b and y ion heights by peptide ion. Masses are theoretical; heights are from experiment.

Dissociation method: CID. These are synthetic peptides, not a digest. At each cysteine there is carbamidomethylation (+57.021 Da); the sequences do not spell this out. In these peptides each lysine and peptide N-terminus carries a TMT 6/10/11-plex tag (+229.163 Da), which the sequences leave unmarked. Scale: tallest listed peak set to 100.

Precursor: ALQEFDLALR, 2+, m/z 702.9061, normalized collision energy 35
1. m=288.203 h=1 (y2)
2. m=301.207 h=11 (b1)
3. m=359.240 h=2 (y3)
4. m=414.291 h=10 (b2)
5. m=472.324 h=100 (y4)
6. m=542.350 h=10 (b3)
7. m=587.351 h=3 (y5)
8. m=671.393 h=21 (b4)
9. m=734.420 h=14 (y6)
10. m=818.461 h=4 (b5)
11. m=863.462 h=7 (y7)
12. m=933.488 h=99 (b6)
13. m=991.521 h=9 (y8)
14. m=1046.572 h=9 (b7)
15. m=1104.605 h=12 (y9)
16. m=1117.609 h=15 (b8)
17. m=1230.693 h=10 (b9)

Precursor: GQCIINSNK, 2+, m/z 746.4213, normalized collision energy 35
1. m=287.192 h=9 (b1)
2. m=376.276 h=47 (y1)
3. m=415.250 h=22 (b2)
4. m=490.319 h=16 (y2)
5. m=575.281 h=50 (b3)
6. m=577.351 h=38 (y3)
7. m=603.329 h=12 (y8²⁺)
8. m=688.365 h=66 (b4)
9. m=691.394 h=100 (y4)
10. m=801.449 h=62 (b5)
11. m=804.478 h=50 (y5)
12. m=915.492 h=28 (b6)
13. m=917.562 h=31 (y6)
14. m=1002.524 h=12 (b7)
15. m=1077.592 h=44 (y7)
16. m=1116.567 h=25 (b8)
17. m=1205.651 h=9 (y8)

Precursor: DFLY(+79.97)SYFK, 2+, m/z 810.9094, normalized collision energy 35
1. m=345.197 h=88 (b1)
2. m=376.276 h=45 (y1)
3. m=492.266 h=48 (b2)
4. m=523.344 h=34 (y2)
5. m=605.350 h=37 (b3)
6. m=638.814 h=3 (y7²⁺)
7. m=686.407 h=22 (y3)
8. m=773.440 h=51 (y4)
9. m=848.379 h=26 (b4)
10. m=935.411 h=12 (b5)
11. m=1016.469 h=43 (y5)
12. m=1098.475 h=19 (b6)
13. m=1129.553 h=49 (y6)
14. m=1245.543 h=36 (b7)
15. m=1276.622 h=100 (y7)

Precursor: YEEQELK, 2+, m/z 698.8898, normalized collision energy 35
1. m=376.276 h=59 (y1)
2. m=393.234 h=32 (b1)
3. m=489.360 h=77 (y2)
4. m=502.777 h=2 (y6²⁺)
5. m=522.276 h=64 (b2)
6. m=618.402 h=29 (y3)
7. m=651.319 h=67 (b3)
8. m=746.461 h=53 (y4)
9. m=779.377 h=31 (b4)
10. m=875.504 h=63 (y5)
11. m=908.420 h=100 (b5)
12. m=1004.546 h=72 (y6)
13. m=1021.504 h=57 (b6)

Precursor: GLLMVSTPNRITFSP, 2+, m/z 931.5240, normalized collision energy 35
1. m=287.192 h=4 (b1)
2. m=400.276 h=16 (b2)
3. m=513.360 h=26 (b3)
4. m=564.303 h=1 (y5)
5. m=644.400 h=35 (b4)
6. m=649.876 h=14 (b10²⁺)
7. m=706.418 h=6 (b11²⁺)
8. m=720.404 h=3 (y6)
9. m=743.469 h=34 (b5)
10. m=756.942 h=14 (b12²⁺)
11. m=788.432 h=2 (y14²⁺)
12. m=830.501 h=56 (b6)
13. m=834.447 h=8 (y7)
14. m=873.992 h=100 (b14²⁺)
15. m=1032.547 h=9 (y9)
16. m=1119.579 h=34 (y10)
17. m=1142.644 h=3 (b9)
18. m=1218.648 h=20 (y11)
19. m=1298.745 h=1 (b10)
20. m=1349.688 h=20 (y12)
21. m=1411.829 h=2 (b11)
22. m=1462.772 h=10 (y13)
23. m=1512.877 h=2 (b12)
24. m=1575.856 h=2 (y14)
25. m=1659.945 h=1 (b13)

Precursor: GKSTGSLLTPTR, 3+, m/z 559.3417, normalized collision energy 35
1. m=175.119 h=5 (y1)
2. m=322.728 h=2 (b2²⁺)
3. m=366.244 h=3 (b3²⁺)
4. m=373.219 h=4 (y3)
5. m=416.768 h=5 (b4²⁺)
6. m=445.279 h=4 (b5²⁺)
7. m=474.267 h=10 (y4)
8. m=488.795 h=15 (b6²⁺)
9. m=516.788 h=1 (y10²⁺)
10. m=545.337 h=100 (b7²⁺)
11. m=587.351 h=10 (y5)
12. m=601.879 h=32 (b8²⁺)
13. m=644.450 h=2 (b2)
14. m=652.403 h=30 (b9²⁺)
15. m=695.417 h=3 (y11²⁺)
16. m=700.435 h=4 (y6)
17. m=731.482 h=1 (b3)
18. m=751.453 h=24 (b11²⁺)
19. m=787.467 h=2 (y7)
20. m=844.489 h=6 (y8)
21. m=945.536 h=2 (y9)
22. m=1032.568 h=3 (y10)
23. m=1089.667 h=1 (b7)
24. m=1202.751 h=1 (b8)

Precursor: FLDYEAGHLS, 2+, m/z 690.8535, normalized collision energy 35
1. m=356.193 h=2 (y3)
2. m=413.214 h=1 (y4)
3. m=484.251 h=5 (y5)
4. m=581.790 h=100 (b8²⁺)
5. m=605.350 h=14 (b3)
6. m=638.332 h=69 (b9²⁺)
7. m=768.413 h=2 (b4)
8. m=776.357 h=7 (y7)
9. m=897.456 h=10 (b5)
10. m=968.493 h=7 (b6)
11. m=1025.514 h=22 (b7)
12. m=1162.573 h=2 (b8)

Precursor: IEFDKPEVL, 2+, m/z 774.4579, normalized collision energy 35
1. m=343.254 h=8 (b1)
2. m=457.266 h=3 (y4)
3. m=472.297 h=14 (b2)
4. m=546.329 h=28 (b5²⁺)
5. m=594.855 h=4 (b6²⁺)
6. m=619.365 h=5 (b3)
7. m=659.376 h=73 (b7²⁺)
8. m=708.911 h=47 (b8²⁺)
9. m=734.392 h=100 (b4)
10. m=814.524 h=79 (y5)
11. m=929.551 h=7 (y6)
12. m=1076.619 h=14 (y7)
13. m=1091.650 h=6 (b5)
14. m=1188.703 h=1 (b6)
15. m=1205.661 h=16 (y8)

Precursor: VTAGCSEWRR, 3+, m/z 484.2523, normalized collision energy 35
1. m=166.114 h=1 (y2²⁺)
2. m=175.119 h=32 (y1)
3. m=259.153 h=100 (y3²⁺)
4. m=323.675 h=4 (y4²⁺)
5. m=329.239 h=13 (b1)
6. m=331.220 h=5 (y2)
7. m=367.191 h=13 (y5²⁺)
8. m=430.286 h=24 (b2)
9. m=447.206 h=4 (y6²⁺)
10. m=475.717 h=8 (y7²⁺)
11. m=501.323 h=46 (b3)
12. m=511.235 h=7 (y8²⁺)
13. m=517.299 h=12 (y3)
14. m=558.345 h=54 (b4)
15. m=561.759 h=25 (y9²⁺)
16. m=638.819 h=65 (b9²⁺)
17. m=718.376 h=21 (b5)
18. m=733.374 h=4 (y5)
19. m=805.408 h=8 (b6)
20. m=934.450 h=37 (b7)
21. m=1120.529 h=3 (b8)
22. m=1122.511 h=1 (y9)

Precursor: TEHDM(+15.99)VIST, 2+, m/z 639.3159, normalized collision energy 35
1. m=356.677 h=3 (b4²⁺)
2. m=430.195 h=26 (b5²⁺)
3. m=479.729 h=100 (b6²⁺)
4. m=536.271 h=95 (b7²⁺)
5. m=566.285 h=2 (y5)
6. m=579.787 h=29 (b8²⁺)
7. m=597.319 h=3 (b3)
8. m=712.346 h=3 (b4)
9. m=859.382 h=2 (b5)
10. m=958.450 h=6 (b6)
11. m=1071.534 h=2 (b7)

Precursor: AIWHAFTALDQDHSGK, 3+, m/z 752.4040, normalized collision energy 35
1. m=301.207 h=15 (b1)
2. m=329.198 h=19 (y4²⁺)
3. m=369.218 h=18 (b4²⁺)
4. m=376.276 h=37 (y1)
5. m=386.711 h=8 (y5²⁺)
6. m=404.737 h=33 (b5²⁺)
7. m=414.291 h=21 (b2)
8. m=433.297 h=54 (y2)
9. m=450.740 h=8 (y6²⁺)
10. m=478.271 h=13 (b6²⁺)
11. m=508.254 h=14 (y7²⁺)
12. m=520.329 h=100 (y3)
13. m=528.795 h=16 (b7²⁺)
14. m=564.796 h=46 (y8²⁺)
15. m=600.371 h=34 (b3)
16. m=620.856 h=16 (b9²⁺)
17. m=650.838 h=16 (y10²⁺)
18. m=657.388 h=56 (y4)
19. m=678.369 h=32 (b10²⁺)
20. m=724.373 h=48 (y11²⁺)
21. m=737.430 h=54 (b4)
22. m=742.398 h=19 (b11²⁺)
23. m=759.891 h=8 (y12²⁺)
24. m=772.415 h=24 (y5)
25. m=799.912 h=65 (b12²⁺)
26. m=808.467 h=21 (b5)
27. m=828.421 h=22 (y13²⁺)
28. m=868.441 h=32 (b13²⁺)
29. m=900.474 h=22 (y6)
30. m=911.957 h=33 (b14²⁺)
31. m=921.460 h=21 (y14²⁺)
32. m=940.468 h=19 (b15²⁺)
33. m=955.535 h=15 (b6)
34. m=978.002 h=12 (y15²⁺)
35. m=1015.501 h=33 (y7)
36. m=1056.583 h=8 (b7)
37. m=1127.620 h=13 (b8)
38. m=1128.585 h=18 (y8)
39. m=1199.622 h=10 (y9)
40. m=1240.704 h=5 (b9)
41. m=1300.669 h=4 (y10)
42. m=1355.731 h=23 (b10)
43. m=1447.738 h=2 (y11)
44. m=1483.790 h=3 (b11)
45. m=1598.816 h=12 (b12)